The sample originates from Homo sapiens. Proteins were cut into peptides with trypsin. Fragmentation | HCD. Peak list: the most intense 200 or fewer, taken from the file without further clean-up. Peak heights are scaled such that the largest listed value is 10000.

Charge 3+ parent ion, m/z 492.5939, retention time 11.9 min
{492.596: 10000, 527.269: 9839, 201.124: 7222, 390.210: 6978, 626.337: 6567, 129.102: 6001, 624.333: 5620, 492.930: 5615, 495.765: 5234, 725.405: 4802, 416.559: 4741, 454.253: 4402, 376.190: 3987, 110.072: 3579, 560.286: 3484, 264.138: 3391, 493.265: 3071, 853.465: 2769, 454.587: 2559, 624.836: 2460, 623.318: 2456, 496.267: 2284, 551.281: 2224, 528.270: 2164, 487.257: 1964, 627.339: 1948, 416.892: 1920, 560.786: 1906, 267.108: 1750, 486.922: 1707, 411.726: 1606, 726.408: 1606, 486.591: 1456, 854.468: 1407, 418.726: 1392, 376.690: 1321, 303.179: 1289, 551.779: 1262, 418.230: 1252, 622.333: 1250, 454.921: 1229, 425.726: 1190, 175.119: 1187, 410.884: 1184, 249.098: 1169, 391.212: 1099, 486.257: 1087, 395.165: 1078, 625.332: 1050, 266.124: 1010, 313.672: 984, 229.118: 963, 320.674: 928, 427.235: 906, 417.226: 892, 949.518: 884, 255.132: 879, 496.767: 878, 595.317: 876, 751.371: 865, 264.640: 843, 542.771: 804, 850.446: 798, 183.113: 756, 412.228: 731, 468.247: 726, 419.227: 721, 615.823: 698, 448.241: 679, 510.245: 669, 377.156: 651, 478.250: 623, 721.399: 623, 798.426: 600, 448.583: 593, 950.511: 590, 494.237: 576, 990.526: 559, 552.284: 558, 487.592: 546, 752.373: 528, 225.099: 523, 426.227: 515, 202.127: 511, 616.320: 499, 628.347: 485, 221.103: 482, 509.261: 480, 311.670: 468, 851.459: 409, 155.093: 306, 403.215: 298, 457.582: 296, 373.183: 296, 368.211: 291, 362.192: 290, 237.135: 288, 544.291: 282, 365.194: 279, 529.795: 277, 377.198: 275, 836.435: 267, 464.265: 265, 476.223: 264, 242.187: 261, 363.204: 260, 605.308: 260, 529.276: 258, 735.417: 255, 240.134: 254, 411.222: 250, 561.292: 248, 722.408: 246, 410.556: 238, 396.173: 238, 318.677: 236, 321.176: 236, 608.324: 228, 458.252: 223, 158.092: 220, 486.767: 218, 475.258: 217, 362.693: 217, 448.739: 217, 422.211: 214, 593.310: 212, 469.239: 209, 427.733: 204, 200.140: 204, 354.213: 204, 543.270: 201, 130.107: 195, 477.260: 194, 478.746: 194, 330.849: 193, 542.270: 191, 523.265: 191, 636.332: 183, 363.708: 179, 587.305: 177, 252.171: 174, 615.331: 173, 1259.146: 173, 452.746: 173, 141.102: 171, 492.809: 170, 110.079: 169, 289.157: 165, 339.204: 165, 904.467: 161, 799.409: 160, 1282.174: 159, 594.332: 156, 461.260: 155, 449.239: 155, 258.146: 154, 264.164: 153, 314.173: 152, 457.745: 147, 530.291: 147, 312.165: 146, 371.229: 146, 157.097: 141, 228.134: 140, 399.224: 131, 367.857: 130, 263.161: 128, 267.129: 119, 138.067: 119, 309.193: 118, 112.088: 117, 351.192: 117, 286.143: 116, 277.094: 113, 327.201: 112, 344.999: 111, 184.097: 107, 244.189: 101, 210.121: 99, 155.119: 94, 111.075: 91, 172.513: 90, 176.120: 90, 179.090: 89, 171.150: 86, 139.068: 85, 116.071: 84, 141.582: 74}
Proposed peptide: DLKEHQVVHSGAR
Confidence: 0.99
Error: -2.8 ppm; Bonds covered: 11 of 12; Source protein: Zinc finger protein 408 (ZNF408, Q9H9D4); Residues: 423-435; Protein's organism: Homo sapiens; Order not shown by the fragments: G11-A12
Annotated peaks:
y1: 175.119
y3: 303.179
y4: 390.210
y5: 527.269
y5++: 264.138
y6: 626.337
y6++: 313.672
y7: 725.405
y7++: 363.204
y8: 853.465
y8++: 427.235
y9: 990.526
y9++: 495.765
y10++: 560.286
y11++: 624.333
y11+++: 416.559
y12+++: 454.253
b2: 229.118
b4: 486.257
b5: 623.318
b6: 751.371
b6++: 376.190
b7: 850.446
b7++: 425.726
b8: 949.518
b8++: 475.258
b10++: 587.305
y1-NH3: 158.092
y4-NH3: 373.183
y5-H2O: 509.261
y5-NH3: 510.245
y5-H2O++: 255.132
y6-H2O: 608.324
y8-NH3: 836.435
y8-H2O++: 418.230
y8-NH3++: 418.726
y9-NH3++: 487.257
y10-H2O++: 551.281
y11-H2O++: 615.331
b3-H2O: 339.204
b4-H2O: 468.247
b5-H2O: 605.308
a2: 201.124
a5: 595.317
precursor-H2O+++: 486.591
precursor-NH3+++: 486.922
precursor+++: 492.596
internal-QV-CO: 200.140
internal-HS: 225.099
internal-QV: 228.134
internal-VH: 237.135
internal-KE-H2O: 240.134
internal-LK: 242.187
internal-EH-H2O: 249.098
internal-KE: 258.146
internal-HQ: 266.124
internal-EH: 267.108
internal-QVV: 327.201
internal-HQV: 365.194
internal-LKE: 371.229
internal-EHQ-H2O: 377.156
internal-EHQ: 395.165
internal-HQVV: 464.265
internal-EHQV: 494.237
internal-KEHQ: 523.265
imm. H: 110.072
imm. R-NH3: 112.088
imm. H isotope: 111.075
a2 isotope: 202.127
y5++ isotope: 264.640
internal-HQ isotope: 267.129
y6++ isotope: 314.173
y7++ isotope: 363.708
b6++ isotope: 376.690
y4 isotope: 391.212
y11+++ isotope: 416.892
y11+++ 2nd isotope: 417.226
y8-NH3++ isotope: 419.227
b7++ isotope: 426.227
y8++ isotope: 427.733
y12+++ isotope: 454.587
y12+++ 2nd isotope: 454.921
precursor+++ isotope: 492.930
precursor+++ 2nd isotope: 493.265
y9++ isotope: 496.267
y9++ 2nd isotope: 496.767
y5 isotope: 528.270
y5 2nd isotope: 529.276
y10-H2O++ isotope: 551.779
y10-H2O++ 2nd isotope: 552.284
y10++ isotope: 560.786
y10++ 2nd isotope: 561.292
y11++ isotope: 624.836
y11++ 2nd isotope: 625.332
y6 isotope: 627.339
y6 2nd isotope: 628.347
y7 isotope: 726.408
b6 isotope: 752.373
y8 isotope: 854.468